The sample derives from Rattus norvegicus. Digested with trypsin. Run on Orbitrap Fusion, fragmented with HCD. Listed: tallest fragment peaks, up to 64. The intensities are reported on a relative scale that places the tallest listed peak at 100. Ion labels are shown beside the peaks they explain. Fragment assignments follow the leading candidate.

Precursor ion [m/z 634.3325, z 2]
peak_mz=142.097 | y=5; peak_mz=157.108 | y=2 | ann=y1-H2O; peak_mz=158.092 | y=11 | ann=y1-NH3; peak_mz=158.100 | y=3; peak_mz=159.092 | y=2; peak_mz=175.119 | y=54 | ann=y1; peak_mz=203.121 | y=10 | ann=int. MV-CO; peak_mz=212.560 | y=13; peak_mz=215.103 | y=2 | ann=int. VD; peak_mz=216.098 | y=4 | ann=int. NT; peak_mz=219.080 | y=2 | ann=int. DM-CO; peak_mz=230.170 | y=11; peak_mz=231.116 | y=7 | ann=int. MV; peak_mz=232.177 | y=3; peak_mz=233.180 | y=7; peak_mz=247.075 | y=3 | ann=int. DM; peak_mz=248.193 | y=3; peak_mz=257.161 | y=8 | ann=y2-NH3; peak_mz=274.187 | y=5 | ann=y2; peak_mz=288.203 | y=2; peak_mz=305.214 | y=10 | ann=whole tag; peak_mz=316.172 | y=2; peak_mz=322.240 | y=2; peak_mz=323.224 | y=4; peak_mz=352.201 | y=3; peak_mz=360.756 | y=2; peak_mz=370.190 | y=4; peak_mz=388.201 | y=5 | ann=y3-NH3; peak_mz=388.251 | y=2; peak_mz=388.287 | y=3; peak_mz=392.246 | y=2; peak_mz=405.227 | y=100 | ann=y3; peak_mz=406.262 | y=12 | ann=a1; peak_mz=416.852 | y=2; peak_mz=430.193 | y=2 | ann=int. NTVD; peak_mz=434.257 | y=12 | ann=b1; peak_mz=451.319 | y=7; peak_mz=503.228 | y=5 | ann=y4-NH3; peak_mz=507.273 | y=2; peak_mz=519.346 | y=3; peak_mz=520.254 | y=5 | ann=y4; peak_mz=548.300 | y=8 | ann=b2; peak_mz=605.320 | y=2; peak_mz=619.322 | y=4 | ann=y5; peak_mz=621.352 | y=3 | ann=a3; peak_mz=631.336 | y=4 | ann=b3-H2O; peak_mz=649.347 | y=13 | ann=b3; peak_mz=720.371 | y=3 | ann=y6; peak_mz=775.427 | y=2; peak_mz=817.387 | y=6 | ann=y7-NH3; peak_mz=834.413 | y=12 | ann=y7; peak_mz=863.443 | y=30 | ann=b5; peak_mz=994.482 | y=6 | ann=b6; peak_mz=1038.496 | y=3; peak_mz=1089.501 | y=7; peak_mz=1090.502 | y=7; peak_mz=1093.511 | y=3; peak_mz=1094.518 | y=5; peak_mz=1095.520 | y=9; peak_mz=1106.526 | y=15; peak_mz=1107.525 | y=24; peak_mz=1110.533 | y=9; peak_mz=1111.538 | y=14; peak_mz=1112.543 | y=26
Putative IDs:
1) (+304.21)-ENTVDMVR	99%
Modified residues: a TMTpro tag on the N-terminus | Chemical formula: C46[13C]7H91N13[15N]2O18S | Error: -4.6 ppm | Intensity explained: 62% | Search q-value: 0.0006 | Observed mass: 1266.650 Da | Order taken from the database: none